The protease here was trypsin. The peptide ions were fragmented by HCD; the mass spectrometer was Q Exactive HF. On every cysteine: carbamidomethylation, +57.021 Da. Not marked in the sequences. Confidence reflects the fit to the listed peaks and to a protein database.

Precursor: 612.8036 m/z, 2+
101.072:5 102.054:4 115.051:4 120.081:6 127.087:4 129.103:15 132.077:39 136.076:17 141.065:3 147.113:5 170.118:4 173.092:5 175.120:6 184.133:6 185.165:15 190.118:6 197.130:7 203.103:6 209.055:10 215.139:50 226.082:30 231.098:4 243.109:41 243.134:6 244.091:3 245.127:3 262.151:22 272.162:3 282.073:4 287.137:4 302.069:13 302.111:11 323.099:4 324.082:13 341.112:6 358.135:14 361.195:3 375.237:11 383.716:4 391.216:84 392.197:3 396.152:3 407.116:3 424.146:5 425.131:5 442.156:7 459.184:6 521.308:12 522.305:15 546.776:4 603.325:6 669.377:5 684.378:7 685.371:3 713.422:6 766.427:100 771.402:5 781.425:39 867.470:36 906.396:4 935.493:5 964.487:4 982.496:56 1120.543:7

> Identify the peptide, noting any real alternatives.
- NQDTPFFISR	confident

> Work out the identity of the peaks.
101.07: imm(Q), 120.08: imm(F), 175.12: y1+, 226.08: b2-NH3+, 243.11: b2+, 244.09: int. QD, 245.13: y2-NH3+, 262.15: y2+, 341.11: b3-NH3+, 358.14: b3+, 375.24: y3+, 383.72: y6++, 392.20: int. PFF, 442.16: b4-NH3+, 459.18: b4+, 522.31: y4+, 546.78: y9-H2O++, 669.38: y5+, 766.43: y6+, 867.47: y7+, 964.49: y8-H2O+, 982.50: y8+

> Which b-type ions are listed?
b2, b3 and b4.

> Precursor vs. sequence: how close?
From the calculated m/z, 612.8040, an error of -0.7 ppm follows.